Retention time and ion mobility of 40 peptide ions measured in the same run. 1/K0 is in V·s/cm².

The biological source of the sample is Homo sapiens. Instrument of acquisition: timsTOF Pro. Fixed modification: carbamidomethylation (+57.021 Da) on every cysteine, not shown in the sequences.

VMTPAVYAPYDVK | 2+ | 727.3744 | 57.8 min | 1.050
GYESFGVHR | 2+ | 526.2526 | 27.7 min | 0.870
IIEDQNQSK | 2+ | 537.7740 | 12.3 min | 0.847
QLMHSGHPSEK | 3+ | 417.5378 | 1.4 min | 0.761
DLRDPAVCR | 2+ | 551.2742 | 27.2 min | 0.896
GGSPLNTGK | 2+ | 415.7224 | 13.2 min | 0.762
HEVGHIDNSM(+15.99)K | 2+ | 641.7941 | 0.8 min | 0.926
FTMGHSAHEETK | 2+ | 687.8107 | 13.9 min | 1.028
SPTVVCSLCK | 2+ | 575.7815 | 34.7 min | 0.894
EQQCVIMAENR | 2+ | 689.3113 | 31.9 min | 0.968
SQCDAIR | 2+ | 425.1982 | 7.8 min | 0.777
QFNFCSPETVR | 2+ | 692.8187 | 49.6 min | 0.963
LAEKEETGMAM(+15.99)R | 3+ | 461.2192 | 20.0 min | 0.774
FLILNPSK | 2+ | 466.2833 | 54.1 min | 0.864
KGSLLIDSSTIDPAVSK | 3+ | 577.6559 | 55.6 min | 0.849
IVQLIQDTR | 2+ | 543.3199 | 43.0 min | 0.889
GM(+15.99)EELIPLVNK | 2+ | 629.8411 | 58.5 min | 0.927
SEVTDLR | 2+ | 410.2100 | 22.6 min | 0.773
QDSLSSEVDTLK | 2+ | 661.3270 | 46.5 min | 0.979
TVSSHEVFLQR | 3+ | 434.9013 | 31.6 min | 0.760
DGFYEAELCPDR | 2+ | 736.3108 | 55.5 min | 0.995
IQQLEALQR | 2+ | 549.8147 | 38.9 min | 0.898
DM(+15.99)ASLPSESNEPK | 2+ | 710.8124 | 30.9 min | 0.977
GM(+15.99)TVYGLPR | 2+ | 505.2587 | 38.2 min | 0.851
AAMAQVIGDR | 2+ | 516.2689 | 34.9 min | 0.849
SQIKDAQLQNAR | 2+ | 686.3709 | 20.5 min | 0.980
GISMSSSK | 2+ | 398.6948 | 11.8 min | 0.762
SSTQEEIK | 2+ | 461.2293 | 4.6 min | 0.814
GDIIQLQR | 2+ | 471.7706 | 41.1 min | 0.826
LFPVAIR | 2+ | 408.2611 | 54.6 min | 0.774
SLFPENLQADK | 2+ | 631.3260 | 54.2 min | 0.946
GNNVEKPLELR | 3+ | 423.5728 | 31.2 min | 0.755
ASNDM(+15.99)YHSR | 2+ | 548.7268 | 2.0 min | 0.866
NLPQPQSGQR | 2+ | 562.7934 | 21.2 min | 0.871
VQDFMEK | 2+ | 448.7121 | 28.7 min | 0.827
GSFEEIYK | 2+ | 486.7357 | 39.8 min | 0.836
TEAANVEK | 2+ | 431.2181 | 2.0 min | 0.785
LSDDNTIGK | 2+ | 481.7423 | 20.1 min | 0.816
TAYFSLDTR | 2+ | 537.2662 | 49.0 min | 0.893
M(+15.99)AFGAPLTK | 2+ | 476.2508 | 37.1 min | 0.826